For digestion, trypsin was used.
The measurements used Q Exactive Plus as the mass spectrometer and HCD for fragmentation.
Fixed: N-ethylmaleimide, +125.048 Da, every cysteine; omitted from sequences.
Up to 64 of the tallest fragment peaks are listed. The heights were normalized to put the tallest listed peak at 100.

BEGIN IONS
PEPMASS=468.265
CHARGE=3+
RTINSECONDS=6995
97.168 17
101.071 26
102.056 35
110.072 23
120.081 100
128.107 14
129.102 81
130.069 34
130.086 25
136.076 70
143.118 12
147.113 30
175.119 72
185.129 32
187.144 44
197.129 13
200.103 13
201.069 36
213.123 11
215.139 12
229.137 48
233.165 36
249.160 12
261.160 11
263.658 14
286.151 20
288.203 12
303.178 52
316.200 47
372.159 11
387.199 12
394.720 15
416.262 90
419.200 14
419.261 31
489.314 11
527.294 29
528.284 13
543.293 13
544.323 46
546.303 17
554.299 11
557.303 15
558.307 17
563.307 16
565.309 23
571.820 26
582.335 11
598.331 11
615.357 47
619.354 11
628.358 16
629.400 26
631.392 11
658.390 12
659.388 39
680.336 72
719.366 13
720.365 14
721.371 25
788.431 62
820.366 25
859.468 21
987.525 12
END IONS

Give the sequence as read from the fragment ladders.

Given a precursor m/z of 468.265 and a charge of 3+, the neutral mass equals 1401.773 Da.

Take water plus a proton (19.018) as the start and read the y series from the C-terminus:
y1 175.119: +156.101 = R
y2 303.178: +128.059 = Q
y3 416.262: +113.084 = L/I
y4 544.323: +128.061 = Q
y5 615.357: +71.034 = A
Gap between the last y ion and the whole peptide (MH+): 787.42 = a gap of unknown composition

The b-ion series, read from the N-terminus, with a start of 1.007 (one proton):
b2 261.160: +260.153 = possibly F + L/I
b4 546.303: +285.143 = possibly E + R, or V + W
b5 659.388: +113.085 = L/I
b6 788.431: +129.043 = E
b7 859.468: +71.037 = A
b8 987.525: +128.057 = Q
MH+ less water exceeds the last b ion by 397.24, corresponding to a gap of unknown composition

The steps fix {260.153}{285.143}LEAQLQR, where a mass stands for residues that they leave open. Leu and Ile weigh the same, so both are written L.

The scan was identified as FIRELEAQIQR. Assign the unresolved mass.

- FI: calculated 260.152, observed 260.153
- RE: calculated 285.144, observed 285.143
Calculated mass 1401.773 Da; observed 1401.773 Da.

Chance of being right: 99%
Assigned peaks: 120.08 immonium F, 416.26 y3, 175.12 y1, 788.43 b6, 303.18 y2, 615.36 y5, 544.32 y4, 659.39 b5, 233.17 a2, 102.06 immonium E, 527.29 y4-NH3, 571.82 y9^2+, 101.07 immonium Q, 859.47 b7, 286.15 y2-NH3, 546.30 b4, 563.31 y9-NH3^2+, 628.36 y10^2+, 394.72 b6^2+, 200.10 internal AQ, 987.53 b8, 598.33 y5-NH3, 261.16 b2, 631.39 a5, 619.35 y10-H2O^2+